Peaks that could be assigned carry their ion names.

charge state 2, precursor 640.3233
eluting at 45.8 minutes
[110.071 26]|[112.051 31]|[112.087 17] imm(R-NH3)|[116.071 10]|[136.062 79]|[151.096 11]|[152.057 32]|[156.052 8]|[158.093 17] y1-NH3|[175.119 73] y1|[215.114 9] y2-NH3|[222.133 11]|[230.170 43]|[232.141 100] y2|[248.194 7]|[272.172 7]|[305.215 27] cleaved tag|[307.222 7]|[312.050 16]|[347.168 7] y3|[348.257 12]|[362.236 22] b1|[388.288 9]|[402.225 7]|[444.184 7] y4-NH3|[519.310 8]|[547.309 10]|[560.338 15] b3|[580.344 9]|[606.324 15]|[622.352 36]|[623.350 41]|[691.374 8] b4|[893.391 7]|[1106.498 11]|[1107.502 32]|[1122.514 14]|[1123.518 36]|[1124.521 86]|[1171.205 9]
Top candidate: [TMTpro]-GPTMQNDGR (prob. 99%)
Formula: C45[13C]7H87N15[15N]2O18S
Share of listed intensity explained: 32%
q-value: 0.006
From protein: Cell cycle progression protein 1 (CCPG1, Q9ULG6)
Position in protein: 585-593
Species: Homo sapiens
Order taken from the database: P2-T3, Q5-N6

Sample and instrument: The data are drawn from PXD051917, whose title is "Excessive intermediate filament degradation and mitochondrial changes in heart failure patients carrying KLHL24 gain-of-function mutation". Species sampled: Homo sapiens. The study asks how a gain-of-function mutation in the ubiquitin ligase adaptor KLHL24 causes heart failure. It compares patient-derived induced pluripotent stem cell cardiomyocytes carrying the mutation with gene-repaired isogenic controls by TMT proteomics, and patient left ventricle tissue with control tissue by label-free proteomics. Protease: trypsin. Acquisition details: instrument Orbitrap Exploris 480, fragmentation HCD.